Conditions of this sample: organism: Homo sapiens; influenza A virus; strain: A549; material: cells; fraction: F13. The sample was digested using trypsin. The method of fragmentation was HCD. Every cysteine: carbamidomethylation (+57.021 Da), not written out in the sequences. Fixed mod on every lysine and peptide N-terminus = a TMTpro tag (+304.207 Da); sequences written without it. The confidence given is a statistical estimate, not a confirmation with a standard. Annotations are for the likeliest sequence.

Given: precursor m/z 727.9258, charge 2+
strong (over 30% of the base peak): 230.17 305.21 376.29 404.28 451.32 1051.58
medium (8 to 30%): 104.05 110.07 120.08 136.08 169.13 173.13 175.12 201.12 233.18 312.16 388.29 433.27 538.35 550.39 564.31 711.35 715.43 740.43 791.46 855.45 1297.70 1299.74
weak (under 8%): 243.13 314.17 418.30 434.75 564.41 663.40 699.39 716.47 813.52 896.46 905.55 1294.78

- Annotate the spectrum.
  305.21 is cleaved tag; 312.16 is int. PVD; 376.29 is a1; 404.28 is b1; 451.32 is y1; 538.35 is y2; 715.43 is b4; 740.43 is y3; 855.45 is y4; 1051.58 is y6

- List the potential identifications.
  VPVDW(ox)SK
Confidence in the match: 0.90

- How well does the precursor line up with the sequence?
  Compared with the calculated m/z (727.9286), the error amounts to -3.8 ppm.

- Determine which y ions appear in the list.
  y1, y2, y3, y4 and y6.

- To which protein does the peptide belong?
  Plastin-3 (PLS3, P13797, Homo sapiens), residues 438 to 444.

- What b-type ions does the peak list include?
  b1 and b4.